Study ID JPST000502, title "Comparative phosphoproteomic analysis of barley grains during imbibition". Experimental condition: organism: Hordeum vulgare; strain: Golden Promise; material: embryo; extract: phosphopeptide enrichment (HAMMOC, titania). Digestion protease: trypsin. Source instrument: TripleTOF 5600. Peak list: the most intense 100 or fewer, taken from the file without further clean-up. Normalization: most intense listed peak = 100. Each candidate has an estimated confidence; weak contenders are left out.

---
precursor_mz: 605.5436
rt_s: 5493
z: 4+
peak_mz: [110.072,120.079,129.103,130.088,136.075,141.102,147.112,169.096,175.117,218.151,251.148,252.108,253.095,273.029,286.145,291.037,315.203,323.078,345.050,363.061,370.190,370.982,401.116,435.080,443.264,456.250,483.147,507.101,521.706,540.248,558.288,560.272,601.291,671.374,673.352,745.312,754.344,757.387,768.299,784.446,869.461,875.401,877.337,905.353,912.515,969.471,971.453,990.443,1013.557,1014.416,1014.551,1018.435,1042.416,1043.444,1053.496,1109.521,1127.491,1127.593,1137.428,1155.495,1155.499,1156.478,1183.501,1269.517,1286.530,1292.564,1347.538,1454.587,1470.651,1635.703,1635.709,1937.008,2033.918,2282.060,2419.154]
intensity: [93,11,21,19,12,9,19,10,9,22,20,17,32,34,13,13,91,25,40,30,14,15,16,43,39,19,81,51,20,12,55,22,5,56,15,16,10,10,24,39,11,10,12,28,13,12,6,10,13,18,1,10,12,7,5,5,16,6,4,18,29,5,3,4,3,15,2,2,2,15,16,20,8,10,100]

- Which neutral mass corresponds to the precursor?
  Applying (m/z − 1.00728) × 4 yields 2418.145 Da.

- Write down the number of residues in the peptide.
  21 amino acid residues.

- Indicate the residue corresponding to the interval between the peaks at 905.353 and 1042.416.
  The spacing of 137.063 matches histidine (H), whose residue mass is 137.059.

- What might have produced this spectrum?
  HDDDERHHLHNTQLLDGAPAK (0.99)

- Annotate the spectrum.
  110.072 -> Imm-H, 129.103 -> y1-H2O, 130.088 -> y1-NH3, 141.102 -> int AP-CO, 147.112 -> y1, 169.096 -> int AP, 218.151 -> y2, 251.148 -> int HL, 252.108 -> int HN, 253.095 -> b2, 315.203 -> y3, 443.264 -> y5, 483.147 -> b4, 521.706 -> b8(2+), 558.288 -> y6, 560.272 -> int ERHH, 601.291 -> parent-NH3(4+), 671.374 -> y7, 745.312 -> b12-H2O(2+), 768.299 -> b6, 784.446 -> y8, 905.353 -> b7, 912.515 -> y9, 1013.557 -> y10, 1014.416 -> a8, 1042.416 -> b8, 1127.593 -> y11, 1155.495 -> b9, 1292.564 -> b10, 1635.703 -> b13, 1937.008 -> y17, 2033.918 -> b17, 2282.060 -> y20, 2419.154 -> parent

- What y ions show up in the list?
  y1, y2, y3, y5, y6, y7, y8, y9, y10, y11, y17 and y20.

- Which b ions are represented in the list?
  b2, b4, b6, b7, b8, b9, b10, b13 and b17.

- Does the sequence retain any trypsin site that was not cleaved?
  1, namely after R6.

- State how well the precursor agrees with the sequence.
  The theoretical value, m/z 605.5429, yields a relative error of +1.2 ppm.